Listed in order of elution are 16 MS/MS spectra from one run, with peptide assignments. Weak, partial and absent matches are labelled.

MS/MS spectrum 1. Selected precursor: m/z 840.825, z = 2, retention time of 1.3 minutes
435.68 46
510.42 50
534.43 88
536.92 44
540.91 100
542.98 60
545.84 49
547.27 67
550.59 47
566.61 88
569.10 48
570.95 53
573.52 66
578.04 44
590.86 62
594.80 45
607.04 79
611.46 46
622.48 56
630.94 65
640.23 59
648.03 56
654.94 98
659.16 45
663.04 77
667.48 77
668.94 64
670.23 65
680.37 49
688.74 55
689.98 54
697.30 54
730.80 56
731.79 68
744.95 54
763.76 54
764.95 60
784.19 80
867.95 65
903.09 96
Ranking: no peptide assigned
Precursor neutral mass: 1679.635 Da

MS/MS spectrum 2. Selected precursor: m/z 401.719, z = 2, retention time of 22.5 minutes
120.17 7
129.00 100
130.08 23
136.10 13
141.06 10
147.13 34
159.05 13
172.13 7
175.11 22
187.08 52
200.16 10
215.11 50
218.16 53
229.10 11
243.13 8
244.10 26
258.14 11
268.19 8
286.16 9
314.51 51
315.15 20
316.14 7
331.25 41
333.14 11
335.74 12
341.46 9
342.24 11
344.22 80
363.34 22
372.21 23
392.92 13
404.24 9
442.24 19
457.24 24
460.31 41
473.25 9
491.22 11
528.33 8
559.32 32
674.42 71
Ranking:
1. GADVELAK | very high
Precursor neutral mass: 801.423 Da
Assigned peaks:
m/z 129.00: b2
m/z 147.13: y1
m/z 200.16: y2-H2O
m/z 218.16: y2
m/z 244.10: b3
m/z 315.15: a4
m/z 331.25: y3
m/z 392.92: precursor-H2O^2
m/z 442.24: y4-H2O
m/z 460.31: y4
m/z 559.32: y5
m/z 674.42: y6

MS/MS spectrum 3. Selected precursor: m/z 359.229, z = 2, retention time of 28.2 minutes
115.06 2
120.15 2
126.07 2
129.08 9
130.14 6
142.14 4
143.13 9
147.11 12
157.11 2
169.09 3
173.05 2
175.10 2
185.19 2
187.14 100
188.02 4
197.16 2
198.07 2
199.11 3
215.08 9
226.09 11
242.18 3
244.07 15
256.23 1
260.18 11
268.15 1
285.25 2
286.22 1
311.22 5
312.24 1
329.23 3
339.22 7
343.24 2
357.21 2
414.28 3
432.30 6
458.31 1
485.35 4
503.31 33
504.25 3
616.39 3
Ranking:
1. TLAATLK | high
Precursor neutral mass: 716.443 Da
Assigned peaks:
m/z 129.08: y1-H2O
m/z 147.11: y1
m/z 187.14: a2
m/z 215.08: b2
m/z 242.18: y2-H2O
m/z 260.18: y2
m/z 329.23: a4
m/z 339.22: b4-H2O
m/z 343.24: y3-H2O
m/z 357.21: b4
m/z 414.28: y4-H2O
m/z 432.30: y4
m/z 485.35: y5-H2O
m/z 503.31: y5
m/z 504.25: y5 13C
m/z 616.39: y6

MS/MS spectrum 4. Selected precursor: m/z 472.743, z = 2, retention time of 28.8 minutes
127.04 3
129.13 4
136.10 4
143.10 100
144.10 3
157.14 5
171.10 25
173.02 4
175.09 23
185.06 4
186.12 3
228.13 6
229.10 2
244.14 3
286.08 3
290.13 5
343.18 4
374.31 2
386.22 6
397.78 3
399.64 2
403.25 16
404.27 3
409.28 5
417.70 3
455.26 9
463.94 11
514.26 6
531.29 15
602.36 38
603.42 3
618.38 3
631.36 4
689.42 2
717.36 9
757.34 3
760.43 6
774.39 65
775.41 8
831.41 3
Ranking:
1. IDGQAGLDR | low
2. AATGETPAAR | very low
Precursor neutral mass: 943.471 Da
Assigned peaks, taking the likeliest candidate:
m/z 157.14: y1-H2O
m/z 175.09: y1
m/z 286.08: b3
m/z 290.13: y2
m/z 403.25: y3
m/z 404.27: y3 13C
m/z 463.94: precursor-H2O^2
m/z 531.29: y5
m/z 831.41: y8

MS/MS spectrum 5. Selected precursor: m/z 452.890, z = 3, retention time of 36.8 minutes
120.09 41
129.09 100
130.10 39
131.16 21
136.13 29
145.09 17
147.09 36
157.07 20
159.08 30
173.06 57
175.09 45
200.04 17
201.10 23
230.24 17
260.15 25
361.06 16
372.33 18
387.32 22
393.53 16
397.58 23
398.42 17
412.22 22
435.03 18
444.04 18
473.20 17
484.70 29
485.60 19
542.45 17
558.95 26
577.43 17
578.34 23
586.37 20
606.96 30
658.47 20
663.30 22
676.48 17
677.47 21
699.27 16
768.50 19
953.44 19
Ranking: unidentified
Precursor neutral mass: 1355.648 Da

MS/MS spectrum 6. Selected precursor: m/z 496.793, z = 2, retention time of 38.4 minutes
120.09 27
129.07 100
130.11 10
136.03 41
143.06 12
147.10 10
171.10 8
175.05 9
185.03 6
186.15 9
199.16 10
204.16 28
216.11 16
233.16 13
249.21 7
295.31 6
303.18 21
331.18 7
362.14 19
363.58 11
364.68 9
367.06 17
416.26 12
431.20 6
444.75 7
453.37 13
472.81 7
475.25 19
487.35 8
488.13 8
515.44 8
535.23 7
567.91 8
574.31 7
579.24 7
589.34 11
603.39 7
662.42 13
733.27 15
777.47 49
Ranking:
1. SKDFVLVGK | very high
Precursor neutral mass: 991.571 Da
Assigned peaks:
m/z 120.09: immonium F
m/z 129.07: y1-H2O
m/z 147.10: y1
m/z 186.15: y2-H2O
m/z 199.16: b2-NH3
m/z 204.16: y2
m/z 216.11: b2
m/z 303.18: y3 or a3
m/z 331.18: b3
m/z 416.26: y4
m/z 453.37: y8^2
m/z 515.44: y5
m/z 662.42: y6
m/z 777.47: y7

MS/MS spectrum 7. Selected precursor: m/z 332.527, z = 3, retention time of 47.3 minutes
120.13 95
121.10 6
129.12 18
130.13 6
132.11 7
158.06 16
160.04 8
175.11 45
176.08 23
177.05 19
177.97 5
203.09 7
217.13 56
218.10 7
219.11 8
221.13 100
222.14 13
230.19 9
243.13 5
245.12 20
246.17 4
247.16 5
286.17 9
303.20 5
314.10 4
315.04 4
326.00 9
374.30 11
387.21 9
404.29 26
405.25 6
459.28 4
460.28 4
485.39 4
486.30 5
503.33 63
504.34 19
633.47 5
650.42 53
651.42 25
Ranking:
1. TFPFVTKR | high
Precursor neutral mass: 994.559 Da
Assigned peaks:
m/z 120.13: immonium F
m/z 158.06: y1-NH3
m/z 175.11: y1
m/z 221.13: a2
m/z 247.16: b4^2
m/z 286.17: y2-NH3
m/z 303.20: y2
m/z 326.00: y5^2
m/z 374.30: y6^2
m/z 387.21: y3-NH3
m/z 404.29: y3
m/z 405.25: y3 13C
m/z 486.30: y4-NH3
m/z 503.33: y4
m/z 504.34: y4 13C
m/z 650.42: y5
m/z 651.42: y5 13C

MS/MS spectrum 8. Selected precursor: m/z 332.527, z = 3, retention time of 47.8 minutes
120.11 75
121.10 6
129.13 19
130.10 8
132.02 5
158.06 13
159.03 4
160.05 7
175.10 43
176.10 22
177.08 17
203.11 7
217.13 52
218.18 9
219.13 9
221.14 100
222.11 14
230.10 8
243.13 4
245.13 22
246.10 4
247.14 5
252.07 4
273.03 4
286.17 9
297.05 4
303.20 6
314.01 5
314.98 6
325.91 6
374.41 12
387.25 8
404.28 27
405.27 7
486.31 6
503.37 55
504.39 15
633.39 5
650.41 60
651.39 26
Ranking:
1. TFPFVTKR | high
Precursor neutral mass: 994.559 Da
Assigned peaks:
m/z 120.11: immonium F
m/z 158.06: y1-NH3
m/z 175.10: y1
m/z 221.14: a2
m/z 247.14: b4^2
m/z 286.17: y2-NH3
m/z 303.20: y2
m/z 325.91: y5^2
m/z 374.41: y6^2
m/z 387.25: y3-NH3
m/z 404.28: y3
m/z 405.27: y3 13C
m/z 503.37: y4
m/z 504.39: y4 13C
m/z 633.39: y5-NH3
m/z 650.41: y5
m/z 651.39: y5 13C

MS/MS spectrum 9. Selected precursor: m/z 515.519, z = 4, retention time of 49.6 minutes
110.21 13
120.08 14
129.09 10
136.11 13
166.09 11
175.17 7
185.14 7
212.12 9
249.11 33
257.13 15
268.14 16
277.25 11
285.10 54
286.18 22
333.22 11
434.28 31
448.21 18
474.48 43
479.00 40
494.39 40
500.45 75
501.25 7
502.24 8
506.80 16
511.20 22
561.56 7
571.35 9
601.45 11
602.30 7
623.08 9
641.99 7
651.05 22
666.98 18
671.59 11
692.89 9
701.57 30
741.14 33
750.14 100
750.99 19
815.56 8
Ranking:
1. FHYIPTVTREPFHTTGR | very high
Precursor neutral mass: 2058.047 Da
Assigned peaks:
m/z 110.21: immonium H
m/z 120.08: immonium F
m/z 136.11: immonium Y
m/z 175.17: y1
m/z 257.13: a2
m/z 285.10: b2
m/z 333.22: y3
m/z 434.28: y4
m/z 448.21: b3
m/z 500.45: y13^3
m/z 511.20: precursor-H2O^4
m/z 571.35: y5
m/z 601.45: y10^2
m/z 623.08: b10^2
m/z 641.99: y11-H2O^2
m/z 651.05: y11^2
m/z 671.59: b11^2
m/z 701.57: y12^2
m/z 750.14: y13^2
m/z 815.56: y7

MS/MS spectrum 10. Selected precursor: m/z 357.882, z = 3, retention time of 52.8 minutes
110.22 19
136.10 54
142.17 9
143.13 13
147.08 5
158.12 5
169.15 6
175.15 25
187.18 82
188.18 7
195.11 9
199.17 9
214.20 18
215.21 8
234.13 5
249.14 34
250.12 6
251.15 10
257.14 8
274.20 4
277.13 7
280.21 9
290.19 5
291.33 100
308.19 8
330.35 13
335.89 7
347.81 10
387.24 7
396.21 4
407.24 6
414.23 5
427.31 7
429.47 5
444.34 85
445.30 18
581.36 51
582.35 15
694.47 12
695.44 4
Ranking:
1. TLYLHGLVR | very high
Precursor neutral mass: 1070.624 Da
Assigned peaks:
m/z 110.22: immonium H
m/z 136.10: immonium Y
m/z 158.12: y1-NH3
m/z 175.15: y1
m/z 187.18: a2
m/z 257.14: y2-NH3
m/z 274.20: y2
m/z 291.33: y5^2
m/z 347.81: y6^2
m/z 387.24: y3
m/z 427.31: y4-NH3
m/z 429.47: y7^2
m/z 444.34: y4
m/z 445.30: y4 13C
m/z 581.36: y5
m/z 582.35: y5 13C
m/z 694.47: y6
m/z 695.44: y6 13C

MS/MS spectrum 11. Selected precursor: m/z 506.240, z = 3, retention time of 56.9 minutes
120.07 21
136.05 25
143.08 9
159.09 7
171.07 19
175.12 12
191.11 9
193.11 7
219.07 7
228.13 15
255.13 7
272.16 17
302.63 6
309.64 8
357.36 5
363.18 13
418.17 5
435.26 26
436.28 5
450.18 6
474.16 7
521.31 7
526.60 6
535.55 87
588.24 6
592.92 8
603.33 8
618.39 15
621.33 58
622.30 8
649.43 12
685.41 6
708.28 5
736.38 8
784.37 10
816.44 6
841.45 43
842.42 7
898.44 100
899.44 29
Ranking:
1. MRFDSVYPAMGSR | high
Precursor neutral mass: 1515.698 Da
Assigned peaks:
m/z 120.07: immonium F
m/z 136.05: immonium Y
m/z 175.12: y1
m/z 309.64: y6^2
m/z 418.17: b3-NH3
m/z 435.26: b3
m/z 436.28: b3 13C
m/z 521.31: y5
m/z 618.39: y6
m/z 736.38: b6

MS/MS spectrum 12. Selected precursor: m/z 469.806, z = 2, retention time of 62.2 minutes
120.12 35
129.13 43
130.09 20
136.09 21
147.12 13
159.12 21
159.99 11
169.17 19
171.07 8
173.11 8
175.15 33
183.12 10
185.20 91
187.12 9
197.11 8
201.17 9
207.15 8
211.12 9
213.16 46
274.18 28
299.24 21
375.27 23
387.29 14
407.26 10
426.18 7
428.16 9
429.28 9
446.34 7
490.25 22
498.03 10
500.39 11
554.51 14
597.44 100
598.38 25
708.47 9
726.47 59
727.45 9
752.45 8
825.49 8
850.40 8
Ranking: none found
Precursor neutral mass: 937.597 Da

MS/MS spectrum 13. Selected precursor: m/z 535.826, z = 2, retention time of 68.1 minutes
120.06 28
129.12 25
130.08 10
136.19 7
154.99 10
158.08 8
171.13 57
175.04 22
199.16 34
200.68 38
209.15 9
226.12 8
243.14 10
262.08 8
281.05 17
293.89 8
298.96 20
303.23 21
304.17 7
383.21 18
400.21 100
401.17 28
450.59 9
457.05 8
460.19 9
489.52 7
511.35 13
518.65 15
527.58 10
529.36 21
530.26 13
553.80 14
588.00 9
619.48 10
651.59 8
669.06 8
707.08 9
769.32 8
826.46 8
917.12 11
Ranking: no confident match
Precursor neutral mass: 1069.637 Da

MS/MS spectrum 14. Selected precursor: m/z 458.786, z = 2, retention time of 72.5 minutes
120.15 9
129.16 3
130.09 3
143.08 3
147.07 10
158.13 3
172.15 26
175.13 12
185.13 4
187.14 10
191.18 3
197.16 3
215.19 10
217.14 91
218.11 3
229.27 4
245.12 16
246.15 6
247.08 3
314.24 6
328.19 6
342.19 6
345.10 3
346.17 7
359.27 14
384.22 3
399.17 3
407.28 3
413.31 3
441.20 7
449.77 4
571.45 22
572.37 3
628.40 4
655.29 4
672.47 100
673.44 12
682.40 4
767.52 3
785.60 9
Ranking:
1. MITLVLAR | very high
Precursor neutral mass: 915.557 Da
Assigned peaks:
m/z 158.13: y1-NH3
m/z 175.13: y1
m/z 217.14: a2
m/z 245.12: b2
m/z 246.15: y2
m/z 328.19: b3-H2O
m/z 342.19: y3-NH3
m/z 346.17: b3
m/z 359.27: y3
m/z 449.77: precursor-H2O^2
m/z 571.45: y5
m/z 572.37: y5 13C
m/z 672.47: y6
m/z 673.44: y6 13C
m/z 767.52: y7-H2O
m/z 785.60: y7

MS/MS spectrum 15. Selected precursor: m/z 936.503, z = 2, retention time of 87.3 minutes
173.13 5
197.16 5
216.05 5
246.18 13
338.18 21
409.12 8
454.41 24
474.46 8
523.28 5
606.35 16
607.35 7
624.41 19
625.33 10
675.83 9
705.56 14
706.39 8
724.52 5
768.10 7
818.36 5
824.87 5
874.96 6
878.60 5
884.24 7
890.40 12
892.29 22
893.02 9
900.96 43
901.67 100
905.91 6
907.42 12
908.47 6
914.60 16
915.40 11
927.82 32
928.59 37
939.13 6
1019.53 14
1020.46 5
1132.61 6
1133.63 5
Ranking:
1. [Gln->pyro-Glu]-QLLANTVIENYRVERA | very high
Precursor neutral mass: 1870.991 Da
Assigned peaks:
m/z 197.16: a2
m/z 246.18: y2
m/z 338.18: b3
m/z 409.12: b4
m/z 474.46: y4
m/z 523.28: b5
m/z 606.35: b6-H2O
m/z 624.41: b6
m/z 625.33: b6 13C
m/z 675.83: y11^2
m/z 705.56: b7-H2O
m/z 768.10: y13^2
m/z 818.36: b8-H2O
m/z 890.40: y7-NH3
m/z 892.29: b15^2
m/z 907.42: y7
m/z 908.47: y7 13C
m/z 927.82: precursor-H2O^2
m/z 1019.53: y8-NH3
m/z 1020.46: y8-NH3 13C
m/z 1132.61: y9-NH3
m/z 1133.63: y9-NH3 13C

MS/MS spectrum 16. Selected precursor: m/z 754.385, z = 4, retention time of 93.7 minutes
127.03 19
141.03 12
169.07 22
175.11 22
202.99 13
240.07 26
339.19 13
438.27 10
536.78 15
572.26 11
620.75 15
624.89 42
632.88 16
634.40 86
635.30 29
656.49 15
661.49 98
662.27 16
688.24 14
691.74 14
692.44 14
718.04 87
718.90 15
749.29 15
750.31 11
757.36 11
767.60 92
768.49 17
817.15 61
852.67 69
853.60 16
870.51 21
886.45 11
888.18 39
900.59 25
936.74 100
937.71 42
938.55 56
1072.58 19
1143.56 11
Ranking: none found
Precursor neutral mass: 3013.511 Da

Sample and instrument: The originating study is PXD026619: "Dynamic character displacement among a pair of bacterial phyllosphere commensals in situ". Organisms in this study: Rhizobium sp. Leaf68 and Sphingomonas sp. Leaf257. Proteins were cut into peptides with trypsin. The measurements used Orbitrap Fusion as the mass spectrometer and HCD for fragmentation. Fragment tolerance: 0.5 m/z.